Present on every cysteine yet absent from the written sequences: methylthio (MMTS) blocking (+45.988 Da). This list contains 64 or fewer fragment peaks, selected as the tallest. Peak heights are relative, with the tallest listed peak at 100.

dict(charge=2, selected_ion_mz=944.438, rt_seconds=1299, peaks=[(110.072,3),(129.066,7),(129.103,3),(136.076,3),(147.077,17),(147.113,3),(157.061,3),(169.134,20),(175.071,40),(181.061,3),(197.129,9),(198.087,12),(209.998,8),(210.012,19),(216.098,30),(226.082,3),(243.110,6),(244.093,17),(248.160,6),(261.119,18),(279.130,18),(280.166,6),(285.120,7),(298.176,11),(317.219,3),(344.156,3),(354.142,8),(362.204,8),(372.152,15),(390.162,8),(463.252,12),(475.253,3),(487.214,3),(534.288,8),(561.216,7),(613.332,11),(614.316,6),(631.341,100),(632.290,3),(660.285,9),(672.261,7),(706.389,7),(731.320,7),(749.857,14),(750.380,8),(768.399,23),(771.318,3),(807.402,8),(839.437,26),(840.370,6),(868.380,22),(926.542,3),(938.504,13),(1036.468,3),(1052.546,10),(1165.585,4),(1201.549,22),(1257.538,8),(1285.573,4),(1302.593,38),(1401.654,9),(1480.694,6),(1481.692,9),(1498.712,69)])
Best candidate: SSSQPVTCNVAHPATNTK
Assignment confidence: 99%
Mods: only the fixed ones; Intensity explained: 77%; Bond coverage: 15 of 17; Precursor neutral mass: 1886.861 Da
What each peak is:
- 110.072: imm. H
- 129.103: y1-H2O
- 147.077: a2
- 147.113: y1
- 157.061: b2-H2O
- 169.134: internal-PV-CO
- 175.071: b2
- 197.129: internal-PV
- 198.087: internal-SQ-H2O
- 216.098: internal-SQ
- 244.093: b3-H2O
- 248.160: y2
- 280.166: internal-PVT-H2O
- 298.176: internal-PVT
- 362.204: y3
- 372.152: b4-H2O
- 390.162: b4
- 463.252: y4
- 487.214: b5
- 534.288: y5
- 561.216: internal-PVTCN
- 613.332: y6-H2O
- 614.316: y6-NH3
- 631.341: y6
- 660.285: internal-PVTCNV
- 749.857: y14++
- 768.399: y7
- 839.437: y8
- 938.504: y9
- 1052.546: y10
- 1201.549: y11
- 1257.538: b12
- 1285.573: y12-NH3
- 1302.593: y12
- 1401.654: y13
- 1480.694: y14-H2O
- 1481.692: y14-NH3
- 1498.712: y14

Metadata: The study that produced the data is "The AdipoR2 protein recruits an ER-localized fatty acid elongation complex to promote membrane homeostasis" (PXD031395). Organisms in this study: Caenorhabditis elegans and Homo sapiens. Sample conditions: strain: HEK293; material: cells; extract: anti-HA immunoprecipitate; method: Q Exactive HF, HCD. enzyme=trypsin. Frag. method: HCD.